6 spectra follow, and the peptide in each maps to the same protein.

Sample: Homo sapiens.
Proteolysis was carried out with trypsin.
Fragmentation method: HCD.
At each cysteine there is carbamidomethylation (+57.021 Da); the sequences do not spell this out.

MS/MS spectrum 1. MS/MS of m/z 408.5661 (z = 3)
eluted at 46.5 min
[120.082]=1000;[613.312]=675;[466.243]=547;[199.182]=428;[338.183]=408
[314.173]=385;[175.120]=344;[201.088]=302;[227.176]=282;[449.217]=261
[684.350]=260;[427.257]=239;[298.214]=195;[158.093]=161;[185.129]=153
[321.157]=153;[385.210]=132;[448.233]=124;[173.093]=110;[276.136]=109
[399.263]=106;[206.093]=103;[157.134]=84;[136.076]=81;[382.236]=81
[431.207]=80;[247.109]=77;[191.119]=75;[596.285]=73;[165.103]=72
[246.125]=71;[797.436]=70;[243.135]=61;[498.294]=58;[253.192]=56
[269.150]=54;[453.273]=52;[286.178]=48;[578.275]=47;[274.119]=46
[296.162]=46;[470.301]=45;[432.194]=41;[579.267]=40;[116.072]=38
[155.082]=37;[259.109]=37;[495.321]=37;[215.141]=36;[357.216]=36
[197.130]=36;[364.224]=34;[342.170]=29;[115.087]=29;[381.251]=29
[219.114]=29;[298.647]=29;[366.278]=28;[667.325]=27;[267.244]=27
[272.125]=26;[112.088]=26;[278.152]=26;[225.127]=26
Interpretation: LIAEIAFQYR
Probability: 99%
Matched peaks:
175.120	y1
338.183	y2
466.243	y3
613.312	y4
684.350	y5
797.436	y6
227.176	b2
298.214	b3
427.257	b4
158.093	y1-17
321.157	y2-17
448.233	y3-18
449.217	y3-17
596.285	y4-17
298.647	y4-17^2
667.325	y5-17
199.182	a2
399.263	a4
157.134	IA-28 internal
173.093	AE-28 internal
185.129	IA internal
191.119	AF-28 internal
201.088	AE internal
215.141	EI-28 internal
219.114	AF internal
243.135	EI internal
276.136	FQ internal
296.162	IAE-18 internal
314.173	IAE internal
385.210	AEIA internal
112.088	imm(R-17)
120.082	imm(F)
136.076	imm(Y)

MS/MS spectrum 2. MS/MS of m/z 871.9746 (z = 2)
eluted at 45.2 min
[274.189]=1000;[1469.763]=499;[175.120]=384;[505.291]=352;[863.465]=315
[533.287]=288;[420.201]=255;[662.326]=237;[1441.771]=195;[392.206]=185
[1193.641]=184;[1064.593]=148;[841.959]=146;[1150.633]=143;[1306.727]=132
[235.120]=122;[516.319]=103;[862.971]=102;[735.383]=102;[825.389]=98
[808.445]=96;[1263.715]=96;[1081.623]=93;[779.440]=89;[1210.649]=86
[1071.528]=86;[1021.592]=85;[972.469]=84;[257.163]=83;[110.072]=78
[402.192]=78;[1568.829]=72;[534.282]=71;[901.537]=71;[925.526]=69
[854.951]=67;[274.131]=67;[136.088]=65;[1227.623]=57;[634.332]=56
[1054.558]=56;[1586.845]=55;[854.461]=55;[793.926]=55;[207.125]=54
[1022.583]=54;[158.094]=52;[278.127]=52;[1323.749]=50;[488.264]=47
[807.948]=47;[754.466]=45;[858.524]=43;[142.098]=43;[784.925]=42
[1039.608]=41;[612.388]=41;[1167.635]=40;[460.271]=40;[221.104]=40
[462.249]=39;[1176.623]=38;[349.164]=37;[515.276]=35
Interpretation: AGGPHLEYFVRLEVR
Probability: 99%
Matched peaks:
175.120	y1
274.189	y2
516.319	y4
1081.623	y8
1210.649	y9
1323.749	y10
779.440	y12^2
807.948	y13^2
420.201	b5
533.287	b6
662.326	b7
825.389	b8
972.469	b9
1071.528	b10
1227.623	b11
1469.763	b13
735.383	b13^2
1568.829	b14
784.925	b14^2
257.163	y2-17
754.466	y6-17
901.537	y7-17
1064.593	y8-17
1193.641	y9-17
1306.727	y10-17
402.192	b5-18
515.276	b6-18
158.094	a3
392.206	a5
505.291	a6
634.332	a7
1441.771	a13
862.971	precursor-18^2
863.465	precursor-17^2
207.125	PH-28 internal
235.120	PH internal
349.164	GGPH internal
110.072	imm(H)

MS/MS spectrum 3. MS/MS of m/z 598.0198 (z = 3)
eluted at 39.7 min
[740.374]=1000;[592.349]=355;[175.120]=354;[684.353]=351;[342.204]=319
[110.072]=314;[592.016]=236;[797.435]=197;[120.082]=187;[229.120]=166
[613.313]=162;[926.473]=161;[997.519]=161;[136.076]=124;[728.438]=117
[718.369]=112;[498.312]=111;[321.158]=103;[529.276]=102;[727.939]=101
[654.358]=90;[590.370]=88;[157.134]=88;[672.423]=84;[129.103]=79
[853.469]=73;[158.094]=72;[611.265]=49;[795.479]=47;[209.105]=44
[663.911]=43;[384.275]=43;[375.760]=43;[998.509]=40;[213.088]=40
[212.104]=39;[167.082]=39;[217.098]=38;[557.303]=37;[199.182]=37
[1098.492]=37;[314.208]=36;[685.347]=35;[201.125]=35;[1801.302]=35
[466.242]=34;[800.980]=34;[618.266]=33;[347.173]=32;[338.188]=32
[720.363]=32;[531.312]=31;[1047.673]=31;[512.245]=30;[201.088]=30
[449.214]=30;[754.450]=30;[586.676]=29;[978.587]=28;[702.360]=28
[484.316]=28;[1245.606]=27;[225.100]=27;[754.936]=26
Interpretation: QRRKLIAEIAFQYR
Probability: 99%
Matched peaks:
175.120	y1
338.188	y2
466.242	y3
613.313	y4
684.353	y5
797.435	y6
926.473	y7
997.519	y8
754.450	y12^2
498.312	b8^2
590.370	b10^2
663.911	b11^2
727.939	b12^2
158.094	y1-17
321.158	y2-17
449.214	y3-17
978.587	b8-17
592.016	precursor-18^3
592.349	precursor-17^3
201.088	AE internal
347.173	AFQ internal
120.082	imm(F)
136.076	imm(Y)
728.438	b12^2 13C

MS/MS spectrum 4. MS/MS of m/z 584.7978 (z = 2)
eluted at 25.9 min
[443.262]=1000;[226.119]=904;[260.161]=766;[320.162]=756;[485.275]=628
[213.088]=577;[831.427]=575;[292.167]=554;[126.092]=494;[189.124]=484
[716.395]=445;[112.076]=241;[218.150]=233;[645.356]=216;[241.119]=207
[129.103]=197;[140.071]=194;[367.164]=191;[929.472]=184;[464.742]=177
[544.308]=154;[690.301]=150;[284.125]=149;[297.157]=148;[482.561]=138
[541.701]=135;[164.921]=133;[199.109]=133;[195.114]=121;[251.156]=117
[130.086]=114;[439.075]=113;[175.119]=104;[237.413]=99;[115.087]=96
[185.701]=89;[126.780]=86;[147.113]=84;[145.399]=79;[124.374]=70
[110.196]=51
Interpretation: [+42.0106]-PTPDATTPQAK
Probability: 99%
Matched peaks:
147.113	y1
218.150	y2
443.262	y4
544.308	y5
645.356	y6
716.395	y7
831.427	y8
464.742	y9^2
140.071	b1
241.119	b2
129.103	y1-18
130.086	y1-17
320.162	b3-18
112.076	a1
284.125	PDA internal
297.157	PQA internal

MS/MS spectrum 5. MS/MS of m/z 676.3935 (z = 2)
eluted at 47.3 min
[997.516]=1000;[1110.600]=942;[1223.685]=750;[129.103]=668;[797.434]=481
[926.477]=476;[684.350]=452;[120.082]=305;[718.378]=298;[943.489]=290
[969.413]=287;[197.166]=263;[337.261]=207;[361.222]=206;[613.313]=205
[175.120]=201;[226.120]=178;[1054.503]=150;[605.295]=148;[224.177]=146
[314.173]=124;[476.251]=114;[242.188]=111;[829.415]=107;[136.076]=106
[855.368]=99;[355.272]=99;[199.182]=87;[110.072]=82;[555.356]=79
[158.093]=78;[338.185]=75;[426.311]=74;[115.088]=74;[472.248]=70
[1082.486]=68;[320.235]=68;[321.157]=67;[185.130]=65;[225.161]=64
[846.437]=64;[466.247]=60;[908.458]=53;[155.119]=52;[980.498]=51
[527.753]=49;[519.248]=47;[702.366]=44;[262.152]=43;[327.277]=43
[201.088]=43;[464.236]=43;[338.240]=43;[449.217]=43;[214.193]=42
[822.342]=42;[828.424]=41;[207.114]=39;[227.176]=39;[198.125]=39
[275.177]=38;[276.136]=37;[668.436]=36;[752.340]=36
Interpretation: KLIAEIAFQYR
Probability: 99%
Matched peaks:
175.120	y1
338.185	y2
466.247	y3
613.313	y4
684.350	y5
797.434	y6
926.477	y7
997.516	y8
1110.600	y9
1223.685	y10
242.188	b2
355.272	b3
426.311	b4
555.356	b5
668.436	b6
158.093	y1-17
321.157	y2-17
449.217	y3-17
980.498	y8-17
224.177	b2-18
225.161	b2-17
337.261	b3-18
214.193	a2
327.277	a3
185.130	IA internal
199.182	LI-28 internal
201.088	AE internal
227.176	LI internal
276.136	FQ internal
314.173	IAE internal
120.082	imm(F)
136.076	imm(Y)

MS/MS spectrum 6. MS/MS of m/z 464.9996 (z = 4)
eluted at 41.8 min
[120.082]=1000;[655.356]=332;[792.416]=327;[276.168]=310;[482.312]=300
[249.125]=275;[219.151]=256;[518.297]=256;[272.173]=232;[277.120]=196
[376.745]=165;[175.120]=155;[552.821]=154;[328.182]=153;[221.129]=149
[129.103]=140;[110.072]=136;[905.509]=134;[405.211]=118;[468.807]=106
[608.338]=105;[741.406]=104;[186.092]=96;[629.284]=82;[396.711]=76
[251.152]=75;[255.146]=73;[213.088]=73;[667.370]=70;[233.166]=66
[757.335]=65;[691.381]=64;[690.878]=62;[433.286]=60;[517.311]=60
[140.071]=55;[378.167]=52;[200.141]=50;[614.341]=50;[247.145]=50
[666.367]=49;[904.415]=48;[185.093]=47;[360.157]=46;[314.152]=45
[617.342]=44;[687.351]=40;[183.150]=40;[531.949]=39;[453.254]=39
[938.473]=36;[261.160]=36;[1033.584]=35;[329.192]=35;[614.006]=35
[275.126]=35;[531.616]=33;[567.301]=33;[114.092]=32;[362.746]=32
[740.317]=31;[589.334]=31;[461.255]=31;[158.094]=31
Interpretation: VFETFEAKIHHLETR
Probability: 99%
Matched peaks:
175.120	y1
276.168	y2
405.211	y3
518.297	y4
655.356	y5
328.182	y5^2
792.416	y6
396.711	y6^2
905.509	y7
453.254	y7^2
552.821	y9^2
617.342	y10^2
690.878	y11^2
741.406	y12^2
247.145	b2
158.094	y1-17
608.338	y10-18^2
219.151	a2
200.141	AK internal
221.129	TF-28 internal
249.125	TF internal
251.152	IH internal
275.126	HH internal
277.120	FE internal
360.157	FET-18 internal
378.167	FET internal
110.072	imm(H)
120.082	imm(F)
691.381	y11^2 13C

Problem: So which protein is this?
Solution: Tyrosine 3-monooxygenase (TH, P07101).

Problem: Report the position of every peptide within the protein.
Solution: PTPDATTPQAK (2-12), VFETFEAKIHHLETR (133-147), AGGPHLEYFVRLEVR (154-168), QRRKLIAEIAFQYR (232-245), KLIAEIAFQYR (235-245), LIAEIAFQYR (236-245).

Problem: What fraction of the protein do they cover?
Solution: Covered: 55 of 528 residues = 10%.